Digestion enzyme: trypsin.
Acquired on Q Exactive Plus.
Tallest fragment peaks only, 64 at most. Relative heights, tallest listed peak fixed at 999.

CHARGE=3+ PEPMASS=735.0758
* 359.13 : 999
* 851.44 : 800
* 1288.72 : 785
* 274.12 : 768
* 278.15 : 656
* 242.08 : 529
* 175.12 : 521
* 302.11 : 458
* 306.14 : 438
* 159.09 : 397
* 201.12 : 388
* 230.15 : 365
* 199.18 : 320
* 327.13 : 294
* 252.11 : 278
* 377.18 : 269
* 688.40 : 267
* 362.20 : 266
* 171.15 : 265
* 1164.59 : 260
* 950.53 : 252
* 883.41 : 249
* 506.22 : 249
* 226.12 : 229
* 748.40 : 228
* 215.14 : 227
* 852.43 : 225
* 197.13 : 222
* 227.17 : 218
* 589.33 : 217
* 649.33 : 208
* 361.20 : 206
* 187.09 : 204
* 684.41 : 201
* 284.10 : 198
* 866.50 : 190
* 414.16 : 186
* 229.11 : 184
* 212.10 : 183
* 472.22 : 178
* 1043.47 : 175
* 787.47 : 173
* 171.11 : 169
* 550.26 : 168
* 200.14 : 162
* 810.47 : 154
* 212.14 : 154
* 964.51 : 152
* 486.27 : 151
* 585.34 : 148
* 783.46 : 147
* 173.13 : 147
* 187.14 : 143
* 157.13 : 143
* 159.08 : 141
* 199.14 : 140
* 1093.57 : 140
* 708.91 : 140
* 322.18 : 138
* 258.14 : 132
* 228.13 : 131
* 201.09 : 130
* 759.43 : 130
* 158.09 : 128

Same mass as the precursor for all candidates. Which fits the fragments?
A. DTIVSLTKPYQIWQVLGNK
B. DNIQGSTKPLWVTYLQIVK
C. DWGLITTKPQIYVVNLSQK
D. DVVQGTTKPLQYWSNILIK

Final answer: C, DWGLITTKPQIYVVNLSQK. b and y ions that find a matching peak: 0 for A, 0 for B, 12 for C and 1 for D.

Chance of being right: 99%
Matched peaks:
- b3, 359.13
- y11, 1288.72
- a2, 274.12
- b2, 302.11
- imm. W, 159.09
- y6, 688.40
- y3, 362.20
- y8, 950.53
- y5, 589.33
- b2-H2O, 284.10
- y15++, 866.50
- b4, 472.22
- y7, 787.47
- y12++, 708.91
- y2-NH3, 258.14
- y13++, 759.43